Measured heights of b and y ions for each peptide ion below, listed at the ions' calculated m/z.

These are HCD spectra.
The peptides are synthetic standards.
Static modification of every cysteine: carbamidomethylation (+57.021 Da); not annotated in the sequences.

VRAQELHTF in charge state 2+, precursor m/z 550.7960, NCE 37
166.086 [130] (y1+);
256.177 [40] (b2+);
267.134 [150] (y2+);
292.661 [30] (b5++);
327.214 [20] (b3+);
404.193 [40] (y3+);
417.733 [220] (b7++);
455.272 [60] (b4+);
468.257 [230] (b8++);
584.315 [799] (b5+);
697.399 [999] (b6+);
834.458 [150] (b7+)

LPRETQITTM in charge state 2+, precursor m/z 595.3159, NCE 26
150.058 [260] (y1+);
251.106 [999] (y2+);
352.154 [280] (y3+);
363.201 [150] (b6++);
367.245 [20] (b3+);
419.743 [150] (b7++);
465.238 [50] (y4+);
470.267 [320] (b8++);
496.288 [20] (b4+);
520.790 [180] (b9++);
538.774 [30] (y9++);
597.336 [50] (b5+);
725.394 [460] (b6+);
838.478 [959] (b7+);
939.526 [969] (b8+);
979.488 [20] (y8+);
1040.573 [200] (b9+);
1076.541 [30] (y9+)

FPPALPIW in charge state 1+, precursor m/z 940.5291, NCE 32
245.128 [380] (b2+);
342.181 [140] (b3+);
413.218 [789] (b4+);
415.234 [599] (y3+);
526.302 [999] (b5+);
528.318 [200] (y4+);
793.461 [470] (y7+)

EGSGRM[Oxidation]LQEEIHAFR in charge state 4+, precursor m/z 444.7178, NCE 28
175.119 [137] (y1+);
187.071 [39] (b2+);
265.645 [744] (y4++);
322.187 [783] (y2+);
343.842 [20] (y8+++);
381.537 [20] (y9+++);
386.709 [157] (y6++);
393.224 [999] (y3+);
438.206 [20] (b8++);
451.230 [920] (y7++);
482.582 [176] (y11+++);
501.589 [705] (y12+++);
502.727 [20] (b9++);
515.259 [333] (y8++);
530.283 [940] (y4+);
530.600 [548] (y13+++);
549.607 [313] (y14+++);
571.801 [176] (y9++);
643.367 [235] (y5+);
645.319 [20] (y10++);
772.410 [137] (y6+);
901.453 [118] (y7+)

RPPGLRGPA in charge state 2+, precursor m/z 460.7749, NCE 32
187.108 [240] (y2+);
244.129 [170] (y3+);
254.161 [70] (b2+);
334.198 [130] (y7++);
339.214 [340] (b6++);
367.725 [150] (b7++);
382.724 [460] (y8++);
400.230 [10] (y4+);
408.235 [70] (b4+);
416.251 [100] (b8++);
513.314 [10] (y5+);
521.319 [140] (b5+);
570.336 [60] (y6+);
667.389 [360] (y7+);
677.421 [20] (b6+);
764.441 [999] (y8+)